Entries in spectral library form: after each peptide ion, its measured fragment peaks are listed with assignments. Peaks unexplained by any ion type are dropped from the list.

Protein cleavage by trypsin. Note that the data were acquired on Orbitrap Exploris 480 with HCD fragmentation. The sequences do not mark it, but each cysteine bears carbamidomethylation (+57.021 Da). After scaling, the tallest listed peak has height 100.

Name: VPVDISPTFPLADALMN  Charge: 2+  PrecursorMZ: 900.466
120.081	21	Imm-F
133.061	30	y(1)+
169.134	10	a(2)+
197.128	6	b(2)+
247.075	6	y(2)-NH3+
258.109	9	internal ADA
264.101	31	y(2)+
282.181	14	internal PLA
300.154	5	internal LAD
312.156	8	internal PVD
397.208	96	internal PLAD
411.223	8	b(4)+
425.240	9	internal PVDI
468.244	22	internal PLADA
496.314	5	a(5)+
512.271	11	internal PVDIS
524.306	11	b(5)+
581.330	8	internal PLADAL
611.340	13	b(6)+
791.432	6	b(8)-H2O+
809.438	12	b(8)+
844.422	8	y(8)+
928.516	6	a(9)+
938.495	17	b(9)-H2O+
956.506	100	b(9)+
1166.644	8	b(11)+
1352.717	7	b(13)+
1423.753	16	b(14)+
Conf.: good, 95%